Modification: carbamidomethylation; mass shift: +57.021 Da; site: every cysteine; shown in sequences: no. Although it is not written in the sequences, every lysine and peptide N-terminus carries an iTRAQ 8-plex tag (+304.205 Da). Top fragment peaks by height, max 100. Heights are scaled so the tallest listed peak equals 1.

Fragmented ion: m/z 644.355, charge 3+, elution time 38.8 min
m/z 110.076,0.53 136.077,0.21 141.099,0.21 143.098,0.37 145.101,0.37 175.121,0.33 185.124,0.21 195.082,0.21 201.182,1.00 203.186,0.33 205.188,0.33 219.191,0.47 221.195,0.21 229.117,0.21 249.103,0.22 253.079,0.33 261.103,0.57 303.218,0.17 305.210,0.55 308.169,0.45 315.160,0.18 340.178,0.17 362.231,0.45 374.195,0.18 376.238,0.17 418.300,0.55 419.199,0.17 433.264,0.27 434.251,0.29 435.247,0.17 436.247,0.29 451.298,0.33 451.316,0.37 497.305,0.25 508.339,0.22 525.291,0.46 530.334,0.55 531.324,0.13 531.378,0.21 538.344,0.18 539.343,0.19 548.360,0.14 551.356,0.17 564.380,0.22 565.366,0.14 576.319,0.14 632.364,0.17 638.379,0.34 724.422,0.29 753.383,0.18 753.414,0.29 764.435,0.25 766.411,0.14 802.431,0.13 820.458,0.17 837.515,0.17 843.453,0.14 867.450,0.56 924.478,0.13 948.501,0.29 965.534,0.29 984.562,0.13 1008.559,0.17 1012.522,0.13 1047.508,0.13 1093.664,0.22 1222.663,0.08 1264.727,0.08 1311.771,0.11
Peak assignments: 175.12 is y1 +R; 530.33 is y4 +ILE; 724.42 is y6 +GH; 965.53 is y8 +QL; 362.23 is b1 +G; 525.29 is b2 +Y; 638.38 is b3 +L; 753.41 is b4 +D; 867.45 is b5 +N; 820.46 is y7-NH3; 948.50 is b6-H2O; 497.31 is a2; 308.17 is internal LGH; 136.08 is imm Y; 305.21 is whole tag
Best candidate: GYLDNVQLGHILER
Confidence: 99%
Share of listed intensity explained: 30%; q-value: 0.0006; Order not shown by the fragments: Q7-L8, G9-H10, I11-E13

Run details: The sample under study is from Rattus norvegicus. Recorded for this sample: strain: Sprague-Dawley; material: whole brain tissue; time: 24 h after surgery; mixed groups: cecal ligation and puncture sepsis and sham surgery. Cleavage enzyme: trypsin. Which instrument? TripleTOF 5600.